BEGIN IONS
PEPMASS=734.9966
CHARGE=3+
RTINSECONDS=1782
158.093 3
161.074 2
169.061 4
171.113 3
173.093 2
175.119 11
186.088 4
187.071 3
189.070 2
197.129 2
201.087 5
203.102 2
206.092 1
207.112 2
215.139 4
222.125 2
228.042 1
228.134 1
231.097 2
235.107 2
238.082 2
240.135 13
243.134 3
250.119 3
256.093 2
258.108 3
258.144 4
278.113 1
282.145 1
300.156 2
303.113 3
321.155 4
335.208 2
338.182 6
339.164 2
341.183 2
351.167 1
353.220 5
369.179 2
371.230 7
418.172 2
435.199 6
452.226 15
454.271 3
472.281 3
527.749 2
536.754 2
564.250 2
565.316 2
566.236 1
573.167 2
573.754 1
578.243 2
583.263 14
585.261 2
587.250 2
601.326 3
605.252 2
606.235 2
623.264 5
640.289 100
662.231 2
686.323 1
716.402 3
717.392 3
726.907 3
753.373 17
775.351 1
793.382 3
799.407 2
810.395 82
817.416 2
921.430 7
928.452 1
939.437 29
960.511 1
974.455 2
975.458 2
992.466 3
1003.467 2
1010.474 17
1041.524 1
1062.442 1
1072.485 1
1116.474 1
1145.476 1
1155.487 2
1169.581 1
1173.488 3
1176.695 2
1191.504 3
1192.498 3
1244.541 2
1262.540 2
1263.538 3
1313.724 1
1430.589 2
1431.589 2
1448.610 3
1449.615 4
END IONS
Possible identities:
#1 EKLTECLEGSCAEGLGMNYR, fairly high, 90%
Modified residues: none; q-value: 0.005
Annotation: 158.093: y(1)-NH3 | 161.074: internal-GM-CO | 169.061: internal-EG-H2O | 171.113: internal-GL | 173.093: internal-AE-CO | 175.119: y(1) | 187.071: internal-EG | 189.070: internal-GM | 197.129: internal-LT-H2O | 201.087: internal-AE | 203.102: internal-TE-CO | 215.139: internal-LT | 228.134: internal-GLG | 231.097: internal-TE | 240.135: b(2)-H2O | 243.134: internal-LE | 250.119: internal-NY-CO | 258.108: internal-AEG | 258.144: b(2) | 278.113: internal-NY | 282.145: internal-LEG-H2O | 300.156: internal-LEG | 303.113: internal-GMN | 321.155: y(2)-NH3 | 338.182: y(2) | 353.220: b(3)-H2O | 371.230: b(3) | 435.199: y(3)-NH3 | 452.226: y(3) | 454.271: b(4)-H2O | 472.281: b(4) | 536.754: b(10)-H2O^2 | 566.236: y(4)-NH3 | 583.263: y(4) | 601.326: b(5) | 623.264: y(5)-NH3 | 640.289: y(5) | 686.323: b(6)-H2O | 753.373: y(6) | 799.407: b(7)-H2O | 810.395: y(7) | 817.416: b(7) | 921.430: y(8)-H2O | 928.452: b(8)-H2O | 939.437: y(8) | 992.466: y(9)-H2O | 1010.474: y(9)

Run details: organism=Ursus arctos arctos. Digestion of the proteins employed trypsin. The spectra come from Q Exactive HF, and fragmentation was by HCD.